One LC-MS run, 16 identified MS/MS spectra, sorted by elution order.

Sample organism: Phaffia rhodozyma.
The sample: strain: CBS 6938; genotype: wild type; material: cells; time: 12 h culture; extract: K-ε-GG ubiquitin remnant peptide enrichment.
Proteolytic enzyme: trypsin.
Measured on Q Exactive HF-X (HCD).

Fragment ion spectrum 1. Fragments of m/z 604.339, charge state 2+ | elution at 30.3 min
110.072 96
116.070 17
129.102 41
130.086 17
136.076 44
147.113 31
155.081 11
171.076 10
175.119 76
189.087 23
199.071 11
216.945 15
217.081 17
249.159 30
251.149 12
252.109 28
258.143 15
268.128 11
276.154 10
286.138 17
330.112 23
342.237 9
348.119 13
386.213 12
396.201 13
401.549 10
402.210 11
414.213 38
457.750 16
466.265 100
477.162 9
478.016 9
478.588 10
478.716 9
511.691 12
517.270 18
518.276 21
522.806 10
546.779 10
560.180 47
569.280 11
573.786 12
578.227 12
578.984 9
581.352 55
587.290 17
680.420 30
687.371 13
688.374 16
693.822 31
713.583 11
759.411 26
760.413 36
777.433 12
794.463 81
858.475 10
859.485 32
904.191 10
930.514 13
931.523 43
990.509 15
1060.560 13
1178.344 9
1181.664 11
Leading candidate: YLHNVGIVHR, probability 99%
Mods: none
Protein match: Pkinase-domain-containing protein (A0A0F7SSJ0)
Assignments: y(8)++ 466.27, immonium H 110.07, y(7) 794.46, y(1) 175.12, y(5) 581.35, immonium Y 136.08, y(8) 931.52, b(3) 414.21, y(6) 680.42, a(2) 249.16, internal HN 252.11, y(8)-NH3++ 457.75, b(3)-H2O 396.20, internal LH 251.15, y(7)-NH3 777.43, y(9)++ 522.81

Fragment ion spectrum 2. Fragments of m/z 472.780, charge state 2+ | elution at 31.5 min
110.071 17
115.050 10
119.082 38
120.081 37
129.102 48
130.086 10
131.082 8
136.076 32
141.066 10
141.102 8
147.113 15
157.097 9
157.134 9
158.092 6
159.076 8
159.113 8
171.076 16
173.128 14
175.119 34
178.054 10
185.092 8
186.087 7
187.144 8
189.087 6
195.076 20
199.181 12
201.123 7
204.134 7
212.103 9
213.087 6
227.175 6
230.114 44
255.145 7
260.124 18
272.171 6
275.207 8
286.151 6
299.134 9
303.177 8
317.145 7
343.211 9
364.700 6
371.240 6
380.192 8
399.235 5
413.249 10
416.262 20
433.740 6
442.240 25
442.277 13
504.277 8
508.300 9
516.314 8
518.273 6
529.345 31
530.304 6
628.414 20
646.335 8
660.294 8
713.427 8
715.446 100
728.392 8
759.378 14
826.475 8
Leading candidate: TQSVILQR, probability 99%
Mods: none
Protein match: Nuclear export receptor crm1 (A0A0F7SET8)
Assignments: y(6) 715.45, b(2) 230.11, y(1) 175.12, y(4) 529.35, y(3) 416.26, y(5) 628.41, y(7)-H2O++ 413.25, b(3)-H2O 299.13, b(2)-H2O 212.10, y(2) 303.18, y(7)-NH3 826.48, b(3) 317.15, y(2)-NH3 286.15, y(1)-NH3 158.09, b(2)-NH3 213.09, y(3)-NH3 399.24

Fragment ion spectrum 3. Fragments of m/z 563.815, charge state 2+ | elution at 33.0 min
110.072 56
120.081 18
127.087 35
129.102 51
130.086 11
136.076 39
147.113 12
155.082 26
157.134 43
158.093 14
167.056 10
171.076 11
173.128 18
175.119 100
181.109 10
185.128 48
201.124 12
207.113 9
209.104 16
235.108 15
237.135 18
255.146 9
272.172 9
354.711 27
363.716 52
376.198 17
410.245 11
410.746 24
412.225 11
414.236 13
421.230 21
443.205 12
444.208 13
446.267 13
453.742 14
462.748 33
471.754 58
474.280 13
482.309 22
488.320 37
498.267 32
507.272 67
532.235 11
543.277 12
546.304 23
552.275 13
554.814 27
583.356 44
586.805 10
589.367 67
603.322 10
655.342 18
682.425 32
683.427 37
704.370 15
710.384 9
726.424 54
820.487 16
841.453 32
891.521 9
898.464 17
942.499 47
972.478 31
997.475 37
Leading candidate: LATDHTSLIR, probability 99%
Mods: none
Protein match: 2-isopropylmalate synthase (A0A0F7SIS5)
Assignments: y(1) 175.12, y(5) 589.37, y(9)++ 507.27, y(8)++ 471.75, immonium H 110.07, y(6) 726.42, y(6)++ 363.72, b(2) 185.13, y(8) 942.50, a(2) 157.13, y(4) 488.32, y(8)-H2O++ 462.75, y(7) 841.45, y(9)-H2O++ 498.27, y(6)-H2O++ 354.71, prec-H2O++ 554.81, y(7)++ 421.23, internal SL-CO 173.13, y(1)-NH3 158.09, internal SL 201.12, y(7)-H2O++ 412.23

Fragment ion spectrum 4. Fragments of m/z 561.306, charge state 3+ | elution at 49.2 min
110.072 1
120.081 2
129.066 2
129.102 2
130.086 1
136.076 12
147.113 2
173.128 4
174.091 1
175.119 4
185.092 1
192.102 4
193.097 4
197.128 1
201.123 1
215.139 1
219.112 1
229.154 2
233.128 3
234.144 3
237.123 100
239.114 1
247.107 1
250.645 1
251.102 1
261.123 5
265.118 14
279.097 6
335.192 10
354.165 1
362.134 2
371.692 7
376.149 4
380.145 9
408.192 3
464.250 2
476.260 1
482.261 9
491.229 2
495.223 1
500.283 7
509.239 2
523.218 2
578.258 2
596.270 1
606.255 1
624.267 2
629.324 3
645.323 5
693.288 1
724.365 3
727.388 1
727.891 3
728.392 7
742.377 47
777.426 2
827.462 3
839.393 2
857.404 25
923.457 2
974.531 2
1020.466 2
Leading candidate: GAVK(gg)THFVVEPIDR, probability 90%
Mods: a diglycine remnant of ubiquitin on K4
Assignments: y(6) 728.39, y(4) 500.28, y(1) 175.12, y(11)++ 727.89, y(7) 827.46, y(5) 629.32, immonium F 120.08, y(8) 974.53, b(2) 129.07, y(12)++ 777.43, immonium H 110.07, y(4)++ 250.65
Further peaks fit a co-eluting peptide: TYDPYFTSK [z=2] - y(1) 147.11, y(2) 234.14, b(2) 265.12, y(3) 335.19, b(3) 380.15, y(4) 482.26, y(5) 645.32, y(6) 742.38, y(7) 857.40, y(8) 1020.47

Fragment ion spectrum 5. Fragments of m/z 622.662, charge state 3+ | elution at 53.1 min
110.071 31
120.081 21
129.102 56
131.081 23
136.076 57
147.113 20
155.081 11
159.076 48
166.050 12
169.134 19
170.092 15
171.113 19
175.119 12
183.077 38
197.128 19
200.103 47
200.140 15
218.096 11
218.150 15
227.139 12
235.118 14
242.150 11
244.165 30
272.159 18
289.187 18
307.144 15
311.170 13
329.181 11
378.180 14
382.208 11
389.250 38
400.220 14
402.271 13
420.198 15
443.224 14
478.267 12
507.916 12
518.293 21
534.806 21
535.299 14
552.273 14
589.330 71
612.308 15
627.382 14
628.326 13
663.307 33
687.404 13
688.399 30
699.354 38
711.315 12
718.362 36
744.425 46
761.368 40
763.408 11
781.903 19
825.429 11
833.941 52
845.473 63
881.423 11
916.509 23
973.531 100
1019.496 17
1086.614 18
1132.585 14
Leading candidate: AQGLVHQLDSEVAEK(gg)K, probability 98%
Mods: a diglycine remnant of ubiquitin on K15
Protein match: Uncharacterized protein (A0A0F7STT4)
Assignments: y(4) 589.33, y(1)-H2O 129.10, y(14)++ 833.94, b(2) 200.10, b(2)-NH3 183.08, y(11)++ 699.35, y(2) 389.25, immonium H 110.07, y(5) 688.40, y(3) 518.29, y(1) 147.11, y(8) 1019.50, internal AEK(gg) 443.22, y(9) 1132.59, y(6)-H2O++ 400.22, y(14)-NH3++ 825.43
Further peaks fit a co-eluting peptide: SALGATGGVEIAKA [z=2] - b(2) 159.08, y(2) 218.15, b(3) 272.16, y(3) 289.19, b(4) 329.18, y(4) 402.27, y(7) 687.40, y(8) 744.43, y(9) 845.47, y(10) 916.51, y(11) 973.53, y(12) 1086.61

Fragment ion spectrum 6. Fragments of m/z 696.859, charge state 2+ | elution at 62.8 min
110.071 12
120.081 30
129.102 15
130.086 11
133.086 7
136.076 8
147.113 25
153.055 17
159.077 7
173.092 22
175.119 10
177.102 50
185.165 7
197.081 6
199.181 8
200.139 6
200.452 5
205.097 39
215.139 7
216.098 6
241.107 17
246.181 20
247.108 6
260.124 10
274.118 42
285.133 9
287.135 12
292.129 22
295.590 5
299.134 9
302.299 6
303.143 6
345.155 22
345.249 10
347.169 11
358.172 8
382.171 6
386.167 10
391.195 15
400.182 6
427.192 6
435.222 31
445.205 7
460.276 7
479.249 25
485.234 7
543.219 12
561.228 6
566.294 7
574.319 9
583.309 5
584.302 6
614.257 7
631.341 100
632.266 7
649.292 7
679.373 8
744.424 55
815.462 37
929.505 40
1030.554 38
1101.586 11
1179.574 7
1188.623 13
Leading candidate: GFSATNAIGNDVVK, probability 99%
Mods: none
Protein match: Phosphotransferase (A0A0F7SGR4)
Assignments: y(6) 631.34, y(7) 744.42, a(2) 177.10, b(3)-H2O 274.12, y(9) 929.51, b(2) 205.10, y(10) 1030.55, y(8) 815.46, immonium F 120.08, y(1) 147.11, b(3) 292.13, internal AT 173.09, b(4)-H2O 345.16, y(2) 246.18, y(1)-H2O 129.10, y(12) 1188.62, internal ATN 287.14, y(1)-NH3 130.09, y(11) 1101.59, y(3) 345.25, internal GNDV 386.17, internal SAT 260.12, y(5) 574.32, internal ATNA 358.17, internal SA 159.08, b(7) 649.29, y(4) 460.28, b(7)-NH3 632.27, internal TN 216.10, b(6)-NH3 561.23, internal IGND 400.18

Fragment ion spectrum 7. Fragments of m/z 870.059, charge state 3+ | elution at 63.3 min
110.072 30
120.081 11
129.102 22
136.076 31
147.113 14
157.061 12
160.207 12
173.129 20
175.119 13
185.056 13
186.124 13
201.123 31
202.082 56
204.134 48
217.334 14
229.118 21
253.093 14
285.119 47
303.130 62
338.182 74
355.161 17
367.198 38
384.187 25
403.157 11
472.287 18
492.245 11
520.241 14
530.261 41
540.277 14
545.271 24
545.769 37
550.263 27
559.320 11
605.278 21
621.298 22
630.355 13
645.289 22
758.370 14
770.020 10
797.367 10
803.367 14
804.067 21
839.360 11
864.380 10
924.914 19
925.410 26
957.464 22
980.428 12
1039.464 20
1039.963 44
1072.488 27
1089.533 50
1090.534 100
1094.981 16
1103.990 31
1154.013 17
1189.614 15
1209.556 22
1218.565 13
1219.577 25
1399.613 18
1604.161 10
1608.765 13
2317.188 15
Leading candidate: SNTVETQHEEMIHDAQIDYYGK, probability 99%
Mods: none
Protein match: Wd40 repeat-like protein (A0A0F7SPD0)
Assignments: b(3) 303.13, b(2) 202.08, y(2) 204.13, b(3)-H2O 285.12, b(18)++ 1039.96, y(4) 530.26, y(3) 367.20, internal TV 201.12, y(18)++ 1103.99, immonium Y 136.08, immonium H 110.07, y(9) 1072.49, y(15)++ iso1 925.41, b(4)-H2O 384.19, y(10) 1209.56, y(5) 645.29, y(1)-H2O 129.10, y(8) 957.46, y(10)++ 605.28, internal VE 229.12, y(17)++ 1039.46, internal TV-CO 173.13, y(15)++ 924.91, b(12) 1399.61, y(18)-H2O++ 1094.98, internal HD 253.09, internal QIDY 520.24, y(1) 147.11, y(6) 758.37, y(2)-H2O 186.12, b(2)-NH3 185.06, y(16)-NH3++ 980.43, prec-NH3+++ 864.38

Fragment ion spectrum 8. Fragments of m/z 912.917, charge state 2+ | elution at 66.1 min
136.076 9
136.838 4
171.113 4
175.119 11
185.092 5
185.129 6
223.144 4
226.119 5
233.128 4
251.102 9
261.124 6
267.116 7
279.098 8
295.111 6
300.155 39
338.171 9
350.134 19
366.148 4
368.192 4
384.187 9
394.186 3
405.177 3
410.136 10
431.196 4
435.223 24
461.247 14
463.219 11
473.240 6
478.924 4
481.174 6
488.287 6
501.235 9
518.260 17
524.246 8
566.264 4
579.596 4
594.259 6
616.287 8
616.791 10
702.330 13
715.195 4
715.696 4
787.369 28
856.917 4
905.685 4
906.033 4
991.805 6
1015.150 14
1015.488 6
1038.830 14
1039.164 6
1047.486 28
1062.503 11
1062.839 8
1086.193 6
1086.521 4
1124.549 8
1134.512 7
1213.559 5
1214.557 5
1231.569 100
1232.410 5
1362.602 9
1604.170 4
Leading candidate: LADYMPSPYPNDQASR, probability 99%
Mods: none
Protein match: quinol--cytochrome-c reductase (A0A0F7SM11)
Assignments: y(11) 1231.57, b(3) 300.16, y(9) 1047.49, y(7) 787.37, a(4) 435.22, internal ADY 350.13, y(4) 461.25, y(1) 175.12, b(4) 463.22, internal DYM 410.14, y(11)++ iso1 616.79, y(12) 1362.60, immonium Y 136.08, internal DY-CO 251.10, y(11)++ 616.29, internal DY 279.10, y(9)++ 524.25, y(10) 1134.51, internal YM-CO 267.12, b(2) 185.13, internal YM 295.11, internal PY 261.12, b(5) 594.26, internal ADYM 481.17, y(11)-H2O iso1 1214.56, y(11)-H2O 1213.56, internal PS 185.09, internal PY-CO 233.13, a(5) 566.26

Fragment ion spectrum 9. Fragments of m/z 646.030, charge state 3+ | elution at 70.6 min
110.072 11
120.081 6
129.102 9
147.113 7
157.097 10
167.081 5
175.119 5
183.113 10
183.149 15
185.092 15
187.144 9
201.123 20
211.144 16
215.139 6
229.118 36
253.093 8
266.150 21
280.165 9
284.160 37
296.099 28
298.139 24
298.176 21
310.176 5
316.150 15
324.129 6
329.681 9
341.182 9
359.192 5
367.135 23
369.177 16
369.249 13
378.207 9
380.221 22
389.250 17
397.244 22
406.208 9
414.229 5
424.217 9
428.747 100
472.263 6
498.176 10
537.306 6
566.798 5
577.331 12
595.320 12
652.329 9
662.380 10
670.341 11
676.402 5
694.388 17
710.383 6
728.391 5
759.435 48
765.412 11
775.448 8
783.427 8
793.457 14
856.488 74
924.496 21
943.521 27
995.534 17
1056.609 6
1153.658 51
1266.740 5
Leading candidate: LDSAPSVLPLSPPSSVK(gg)K, probability 99%
Mods: a diglycine remnant of ubiquitin on K17
Protein match: Thiamine thiazole synthase (A0A0F7SY35)
Assignments: y(7)++ 428.75, y(7) 856.49, y(10) 1153.66, y(6) 759.44, internal PSV 284.16, b(2) 229.12, y(8) 943.52, b(3)-H2O 298.14, y(6)++ 380.22, internal PSVL 397.24, internal PSV-H2O 266.15, internal PLS 298.18, a(2) 201.12, y(2) 389.25, b(4)-H2O 369.18, internal LP 211.14, b(3) 316.15, internal PS 185.09, internal LP-CO 183.15, y(10)++ 577.33, b(8)-H2O 765.41, b(7) 670.34, internal PS-CO 157.10, y(5) 662.38, internal PLS-H2O 280.17, y(1)-H2O 129.10, b(7)-H2O 652.33, b(8) 783.43, y(14)++ 775.45, y(1) 147.11, internal PPSSVK(gg) 710.38, y(9) 1056.61, y(8)++ 472.26, internal PS-H2O 167.08, y(11) 1266.74

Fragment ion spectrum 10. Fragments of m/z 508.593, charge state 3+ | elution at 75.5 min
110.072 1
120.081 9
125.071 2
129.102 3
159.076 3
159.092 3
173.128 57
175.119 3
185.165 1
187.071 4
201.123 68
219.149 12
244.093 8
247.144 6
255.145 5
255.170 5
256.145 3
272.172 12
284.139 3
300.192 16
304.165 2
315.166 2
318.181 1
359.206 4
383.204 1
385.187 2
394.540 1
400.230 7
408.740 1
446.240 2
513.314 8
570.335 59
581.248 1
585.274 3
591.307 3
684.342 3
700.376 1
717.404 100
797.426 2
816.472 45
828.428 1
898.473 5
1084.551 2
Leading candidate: DAGVPWTLVGHSER, probability 90%
Mods: none
Protein match: Triosephosphate isomerase (A0A0F7SU72)
Assignments: b(3) 244.09, y(8) 898.47, b(2) 187.07, a(2) 159.08, y(5) 585.27, y(6) 684.34, y(10)++ 591.31, y(1) 175.12, immonium W 159.09, y(7) 797.43, y(9) 1084.55, immonium H 110.07
Further peaks fit a co-eluting peptide: SLVFGLQPR [z=2] - b(2) 201.12, y(2) 272.17, b(3) 300.19, y(3) 400.23, y(4) 513.31, y(5) 570.34, y(6) 717.40, y(7) 816.47

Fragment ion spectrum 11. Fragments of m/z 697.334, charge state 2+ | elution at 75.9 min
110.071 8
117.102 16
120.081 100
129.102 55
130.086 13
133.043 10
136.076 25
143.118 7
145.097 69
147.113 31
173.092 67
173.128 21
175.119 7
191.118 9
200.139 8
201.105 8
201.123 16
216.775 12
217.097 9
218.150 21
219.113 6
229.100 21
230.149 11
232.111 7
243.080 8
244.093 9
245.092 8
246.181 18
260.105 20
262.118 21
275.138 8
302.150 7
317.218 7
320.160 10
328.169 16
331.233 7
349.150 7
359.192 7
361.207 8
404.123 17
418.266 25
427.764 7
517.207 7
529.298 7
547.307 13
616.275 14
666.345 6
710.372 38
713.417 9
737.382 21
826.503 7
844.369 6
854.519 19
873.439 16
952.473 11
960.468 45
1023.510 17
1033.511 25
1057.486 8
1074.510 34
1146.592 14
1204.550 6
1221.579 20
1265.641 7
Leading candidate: TAFNSYYESLAK, probability 99%
Mods: none
Protein match: Nonsense-mediated mRNA decay 2 protein (A0A0F7SMI2)
Assignments: immonium F 120.08, a(2) 145.10, b(2) 173.09, y(1)-H2O 129.10, y(8) 960.47, y(6) 710.37, y(9) 1074.51, y(1) 147.11, immonium Y 136.08, y(4) 418.27, internal FN 262.12, y(2) 218.15, y(10) 1221.58, y(7) 873.44, y(2)-NH3 201.12, y(5) 547.31, y(1)-NH3 130.09, b(3) 320.16, internal AF-CO 191.12, y(2)-H2O 200.14, y(9)-NH3 1057.49, y(3) 331.23, y(5)-H2O 529.30, b(3)-H2O 302.15, internal FNS 349.15, internal AF 219.11, y(10)-NH3 1204.55

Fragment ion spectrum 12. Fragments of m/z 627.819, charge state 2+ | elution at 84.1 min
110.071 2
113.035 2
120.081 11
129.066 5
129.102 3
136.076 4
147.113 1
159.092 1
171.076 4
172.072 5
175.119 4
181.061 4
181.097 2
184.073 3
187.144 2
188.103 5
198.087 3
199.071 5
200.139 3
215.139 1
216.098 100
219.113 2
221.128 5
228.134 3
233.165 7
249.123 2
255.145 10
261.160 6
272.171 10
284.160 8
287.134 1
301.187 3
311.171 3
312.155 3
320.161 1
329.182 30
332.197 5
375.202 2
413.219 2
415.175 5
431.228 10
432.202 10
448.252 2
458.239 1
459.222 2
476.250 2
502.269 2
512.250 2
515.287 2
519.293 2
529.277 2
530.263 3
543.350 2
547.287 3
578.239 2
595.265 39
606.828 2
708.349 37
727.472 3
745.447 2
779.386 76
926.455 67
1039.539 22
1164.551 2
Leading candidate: TNLFAIYC(cam)PR, probability 99%
Mods: carbamidomethylation on C8
Protein match: Guanine nucleotide exchange factor (A0A0F7SEI8)
Assignments: b(2) 216.10, y(6) 779.39, y(7) 926.46, y(4) 595.27, y(5) 708.35, b(3) 329.18, y(8) 1039.54, immonium F 120.08, y(2) 272.17, y(2)-NH3 255.15, y(3) 432.20, internal LF-CO 233.17, internal LF 261.16, b(2)-NH3 199.07, y(3)-NH3 415.18, internal LFA 332.20, a(2) 188.10, immonium Y 136.08, y(1) 175.12, a(3) 301.19, b(3)-NH3 312.16, b(2)-H2O 198.09, b(3)-H2O 311.17, internal NL-CO 200.14, internal NL 228.13, b(5) 547.29, b(5)-NH3 530.26, internal NLF 375.20, internal FA 219.11, b(4)-NH3 459.22, a(5) 519.29, a(4) 448.25, y(4)-NH3 578.24, b(5)-H2O 529.28, b(4) 476.25, b(4)-H2O 458.24

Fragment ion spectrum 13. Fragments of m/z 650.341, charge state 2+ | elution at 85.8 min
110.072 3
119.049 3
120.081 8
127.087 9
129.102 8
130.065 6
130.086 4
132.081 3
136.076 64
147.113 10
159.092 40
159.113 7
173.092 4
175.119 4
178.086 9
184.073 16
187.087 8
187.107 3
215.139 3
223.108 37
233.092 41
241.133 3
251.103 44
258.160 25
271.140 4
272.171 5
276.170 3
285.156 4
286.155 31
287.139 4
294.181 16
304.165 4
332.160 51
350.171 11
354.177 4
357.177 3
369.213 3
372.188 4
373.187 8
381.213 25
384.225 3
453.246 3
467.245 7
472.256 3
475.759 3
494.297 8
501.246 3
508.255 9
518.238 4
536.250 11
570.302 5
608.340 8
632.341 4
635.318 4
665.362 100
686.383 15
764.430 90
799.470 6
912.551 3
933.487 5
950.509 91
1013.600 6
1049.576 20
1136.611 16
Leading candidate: YSVWVGNLSFK, probability 99%
Mods: none
Protein match: Nuclear localization sequence binding protein (A0A0F7SP83)
Assignments: y(6) 665.36, y(8) 950.51, y(7) 764.43, immonium Y 136.08, b(3)-H2O 332.16, b(2) 251.10, b(2)-H2O 233.09, immonium W 159.09, a(2) 223.11, internal VW 286.16, internal VW-CO 258.16, y(3) 381.21, y(9) 1049.58, y(2) 294.18, y(10) 1136.61, b(4) 536.25, b(3) 350.17, y(1) 147.11, a(4) 508.26, immonium F 120.08, y(4) 494.30, y(5) 608.34, internal SVW 373.19, y(1)-H2O 129.10, y(8)-NH3++ 467.25, internal SV-CO 159.11, y(8)-NH3 933.49, y(1)-NH3 130.09, internal VGN 271.14, internal GNL 285.16, b(5) 635.32, b(4)-H2O 518.24, internal GNLS 372.19, y(2)-H2O 276.17, internal VGNL 384.23, y(8)++ 475.76, internal SV 187.11, internal SVWV 472.26
Further peaks fit a co-eluting peptide: TAITLLPELTAR [z=2] - b(2) 173.09, y(1) 175.12, y(6) 686.38, y(7) 799.47, y(8) 912.55, y(9) 1013.60

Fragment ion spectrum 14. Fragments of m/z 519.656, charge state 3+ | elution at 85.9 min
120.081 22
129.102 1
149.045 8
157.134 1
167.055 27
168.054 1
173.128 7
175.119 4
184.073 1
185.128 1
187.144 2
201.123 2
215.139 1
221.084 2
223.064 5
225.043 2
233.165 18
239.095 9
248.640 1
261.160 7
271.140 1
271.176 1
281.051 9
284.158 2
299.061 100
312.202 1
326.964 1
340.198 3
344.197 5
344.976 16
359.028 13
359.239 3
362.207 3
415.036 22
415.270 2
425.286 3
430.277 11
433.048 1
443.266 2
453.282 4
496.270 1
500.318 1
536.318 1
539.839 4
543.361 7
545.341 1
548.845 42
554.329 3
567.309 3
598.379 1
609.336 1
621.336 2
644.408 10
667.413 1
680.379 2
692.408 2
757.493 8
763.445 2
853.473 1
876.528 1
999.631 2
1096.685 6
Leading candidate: FLTVPK(gg)LTIAALR, probability 99%
Mods: a diglycine remnant of ubiquitin on K6
Protein match: 60s ribosomal protein l18 (A0A0F7SM17)
Assignments: y(9)++ 548.85, immonium F 120.08, a(2) 233.17, y(4) 430.28, y(6) 644.41, y(7) 757.49, y(5) 543.36, b(2) 261.16, y(9) 1096.69, b(3)-H2O 344.20, y(1) 175.12, y(9)-H2O++ 539.84, internal PK(gg)L 453.28, b(3) 362.21, y(3) 359.24, internal PK(gg)LT 554.33, b(4)-H2O 443.27, y(8) 999.63, internal PK(gg)LTI 667.41, y(10)++ 598.38, y(2)-NH3 271.18, y(8)++ 500.32

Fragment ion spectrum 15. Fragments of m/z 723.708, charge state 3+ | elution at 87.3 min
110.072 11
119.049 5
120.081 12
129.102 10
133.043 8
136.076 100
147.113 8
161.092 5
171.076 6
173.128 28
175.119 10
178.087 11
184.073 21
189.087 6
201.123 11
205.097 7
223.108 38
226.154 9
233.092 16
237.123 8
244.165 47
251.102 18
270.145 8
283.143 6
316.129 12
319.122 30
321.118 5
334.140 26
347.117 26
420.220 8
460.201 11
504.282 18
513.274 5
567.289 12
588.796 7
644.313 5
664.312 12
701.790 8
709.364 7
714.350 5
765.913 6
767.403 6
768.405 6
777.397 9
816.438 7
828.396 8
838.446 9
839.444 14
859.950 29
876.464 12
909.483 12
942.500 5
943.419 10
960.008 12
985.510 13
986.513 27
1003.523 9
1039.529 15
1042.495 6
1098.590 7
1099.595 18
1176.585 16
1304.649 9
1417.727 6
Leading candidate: YSTVSTLLQHYVLC(cam)PYPK, probability 99%
Mods: carbamidomethylation on C14
Protein match: ATP-dependent rRNA helicase RRP3 (A0A0F7SPR0)
Assignments: immonium Y 136.08, y(2) 244.17, a(2) 223.11, y(14)++ 859.95, internal TV-CO 173.13, b(3)-H2O 334.14, b(2) 251.10, y(4) 504.28, y(9) 1176.59, b(2)-H2O 233.09, y(8) 1039.53, y(5) 664.31, y(7) 876.46, y(16)++ 960.01, y(15)++ 909.48, internal TV 201.12, immonium H 110.07, y(1)-H2O 129.10, y(6) 777.40, y(2)-H2O 226.15, y(17)++ 1003.52, y(10) 1304.65, y(1) 147.11, immonium C(cam) 133.04, y(13)++ 816.44, y(9)++ 588.80, y(11)++ 709.36, y(12)++ 765.91, internal ST-H2O 171.08, y(11) 1417.73, internal ST 189.09, internal ST-CO 161.09, y(10)-NH3++ 644.31
Further peaks fit a co-eluting peptide: C(cam)WLFATTNLYR [z=2] - y(1) 175.12, b(2) 347.12, b(3) 460.20, y(6) 767.40, y(7) 838.45, y(8) 985.51, y(9) 1098.59

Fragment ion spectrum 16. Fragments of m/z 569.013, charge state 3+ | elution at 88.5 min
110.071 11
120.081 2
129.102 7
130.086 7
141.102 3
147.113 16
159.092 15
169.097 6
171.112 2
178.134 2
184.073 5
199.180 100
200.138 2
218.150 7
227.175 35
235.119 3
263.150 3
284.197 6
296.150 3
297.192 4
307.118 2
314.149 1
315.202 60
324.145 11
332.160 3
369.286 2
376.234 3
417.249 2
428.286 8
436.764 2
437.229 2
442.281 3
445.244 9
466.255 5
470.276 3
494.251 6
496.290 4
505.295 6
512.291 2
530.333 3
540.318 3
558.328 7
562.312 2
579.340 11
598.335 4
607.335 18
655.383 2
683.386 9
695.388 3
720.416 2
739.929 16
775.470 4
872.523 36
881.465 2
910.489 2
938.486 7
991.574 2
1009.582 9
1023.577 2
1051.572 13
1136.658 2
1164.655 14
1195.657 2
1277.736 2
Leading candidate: LILGLWHPSFILPAK, probability 99%
Mods: none
Protein match: Glycerophosphoryl diester phosphodiesterase (A0A0F7SHW6)
Assignments: a(2) 199.18, y(3) 315.20, y(8) 872.52, b(2) 227.18, y(13)++ 739.93, y(1) 147.11, immonium W 159.09, b(10) 1164.66, immonium H 110.07, internal WH 324.15, y(12)++ 683.39, y(9) 1009.58, internal PSFI 445.24, y(4) 428.29, y(1)-NH3 130.09, y(2) 218.15, internal PSFIL 558.33, y(1)-H2O 129.10, y(9)++ 505.30, internal GLWH 494.25, internal ILG 284.20, internal PA 169.10, y(10)++ 598.34, y(7) 775.47, y(9)-H2O++ 496.29, y(3)-H2O 297.19, internal LGLW 470.28, internal PA-CO 141.10, internal WH-CO 296.15, internal HP 235.12, internal PSF 332.16, y(8)++ 436.76, internal LG 171.11, internal PSFILP 655.38, y(2)-H2O 200.14, y(9)-H2O 991.57, internal LWH 437.23, immonium F 120.08, a(10) 1136.66, b(11) 1277.74, y(10) 1195.66, internal PSF-H2O 314.15